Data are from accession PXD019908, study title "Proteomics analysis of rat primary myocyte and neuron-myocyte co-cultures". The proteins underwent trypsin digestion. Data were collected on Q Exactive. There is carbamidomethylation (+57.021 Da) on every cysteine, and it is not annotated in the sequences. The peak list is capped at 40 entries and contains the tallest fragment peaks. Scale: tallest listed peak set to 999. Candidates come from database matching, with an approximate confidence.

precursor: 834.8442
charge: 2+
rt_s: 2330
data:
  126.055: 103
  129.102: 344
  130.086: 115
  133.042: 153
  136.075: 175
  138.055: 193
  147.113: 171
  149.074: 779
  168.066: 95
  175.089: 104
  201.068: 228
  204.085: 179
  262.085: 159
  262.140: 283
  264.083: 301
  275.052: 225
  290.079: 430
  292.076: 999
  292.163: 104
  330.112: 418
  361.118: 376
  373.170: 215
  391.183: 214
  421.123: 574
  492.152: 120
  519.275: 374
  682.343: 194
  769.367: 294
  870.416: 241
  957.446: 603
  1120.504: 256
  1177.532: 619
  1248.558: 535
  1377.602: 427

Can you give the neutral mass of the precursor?
1667.674 Da. Working: subtract the proton mass 1.00728 from the m/z, then multiply by 2.

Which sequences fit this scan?
MCEAGYSTSYKEDK, probability 0.99

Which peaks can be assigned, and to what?
y1-H2O 129.10, y1-NH3 130.09, imm. C(cam) 133.04, imm. Y 136.08, y1 147.11, internal-CE-CO 262.09, y2 262.14, a2 264.08, internal-CE 290.08, b2 292.08, internal-YK 292.16, internal-CEA 361.12, y3-H2O 373.17, y3 391.18, b3 421.12, b4 492.15, y4 519.28, y5 682.34, y6 769.37, y7 870.42, y8 957.45, y9 1120.50, y10 1177.53, y11 1248.56, y12 1377.60

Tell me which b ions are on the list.
b2, b3 and b4.